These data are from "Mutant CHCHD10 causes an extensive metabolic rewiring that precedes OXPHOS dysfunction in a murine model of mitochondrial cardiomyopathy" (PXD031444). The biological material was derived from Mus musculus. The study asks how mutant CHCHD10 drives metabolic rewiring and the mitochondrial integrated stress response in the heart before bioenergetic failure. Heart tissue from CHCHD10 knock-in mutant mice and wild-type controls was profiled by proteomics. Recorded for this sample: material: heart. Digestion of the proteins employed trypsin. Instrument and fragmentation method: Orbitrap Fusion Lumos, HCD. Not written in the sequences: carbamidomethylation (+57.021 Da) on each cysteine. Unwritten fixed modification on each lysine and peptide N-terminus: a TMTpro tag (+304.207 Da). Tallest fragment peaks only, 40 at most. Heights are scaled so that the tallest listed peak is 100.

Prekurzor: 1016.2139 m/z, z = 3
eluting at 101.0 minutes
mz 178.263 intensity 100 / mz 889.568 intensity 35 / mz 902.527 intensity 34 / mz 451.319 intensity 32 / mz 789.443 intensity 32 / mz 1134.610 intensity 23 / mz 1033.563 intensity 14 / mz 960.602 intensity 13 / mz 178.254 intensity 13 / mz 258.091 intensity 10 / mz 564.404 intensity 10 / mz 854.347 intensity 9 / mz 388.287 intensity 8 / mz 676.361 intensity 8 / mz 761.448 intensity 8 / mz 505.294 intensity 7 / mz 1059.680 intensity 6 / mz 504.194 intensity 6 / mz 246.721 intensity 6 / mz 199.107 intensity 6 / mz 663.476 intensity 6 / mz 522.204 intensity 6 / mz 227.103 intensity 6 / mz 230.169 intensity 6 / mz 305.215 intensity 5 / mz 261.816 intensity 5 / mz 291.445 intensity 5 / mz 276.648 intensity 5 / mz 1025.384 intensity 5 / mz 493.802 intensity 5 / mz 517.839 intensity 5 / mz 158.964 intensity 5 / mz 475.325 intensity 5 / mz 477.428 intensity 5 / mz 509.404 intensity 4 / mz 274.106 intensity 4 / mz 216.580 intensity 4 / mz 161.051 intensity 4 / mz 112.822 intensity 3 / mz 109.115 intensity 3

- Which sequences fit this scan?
  1. AENGLLMTPCYTANFVAPEVLK (prob. 0.99)

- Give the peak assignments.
  451.32	y1
564.40	y2
663.48	y3
889.57	y5
960.60	y6
1059.68	y7
505.29	b2
676.36	b4
789.44	b5
902.53	b6
1033.56	b7
1134.61	b8
761.45	a5
199.11	internal TP
227.10	internal PE
258.09	internal PC
522.20	internal TPCY
305.22	intact tag

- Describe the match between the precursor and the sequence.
  The error is +1.1 ppm relative to the theoretical m/z of 1016.2128.

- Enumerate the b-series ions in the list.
  b2, b4, b5, b6, b7 and b8.